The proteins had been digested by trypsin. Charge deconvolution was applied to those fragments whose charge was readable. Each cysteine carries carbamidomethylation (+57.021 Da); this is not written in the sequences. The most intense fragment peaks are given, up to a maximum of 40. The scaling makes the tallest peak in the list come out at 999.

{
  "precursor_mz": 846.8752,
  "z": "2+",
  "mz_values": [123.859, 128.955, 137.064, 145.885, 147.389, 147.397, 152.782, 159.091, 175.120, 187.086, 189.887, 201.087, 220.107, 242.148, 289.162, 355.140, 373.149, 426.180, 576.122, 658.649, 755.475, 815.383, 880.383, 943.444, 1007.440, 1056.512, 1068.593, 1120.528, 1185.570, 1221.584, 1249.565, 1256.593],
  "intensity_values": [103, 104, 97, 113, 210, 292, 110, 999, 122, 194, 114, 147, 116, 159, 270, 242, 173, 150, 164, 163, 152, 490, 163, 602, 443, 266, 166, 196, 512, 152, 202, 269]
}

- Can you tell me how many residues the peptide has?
  A total of 13 residues.

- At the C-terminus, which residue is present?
  R, that is, arginine.

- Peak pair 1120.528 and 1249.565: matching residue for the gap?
  A residue mass of 129.043, that of glutamate (E), matches the observed gap of 129.037.

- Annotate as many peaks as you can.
  - 159.091: imm(W)
- 175.120: y1+
- 289.162: y2+
- 355.140: b3-H2O+
- 373.149: b3+
- 426.180: b4-H2O+
- 815.383: y6-CH4SO+
- 943.444: y7-CH4SO+
- 1007.440: y7+
- 1120.528: y8+
- 1185.570: y9-CH4SO+
- 1249.565: y9+

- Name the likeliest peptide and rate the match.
  EGWAELQQM(+15.99)WENR (near certain)

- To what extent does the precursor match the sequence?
  Calc. m/z 846.8754, error -0.2 ppm.

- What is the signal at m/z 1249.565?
  That peak, m/z 1249.565, is y9+: the last 9 residues (ELQQMWENR), charge 1+.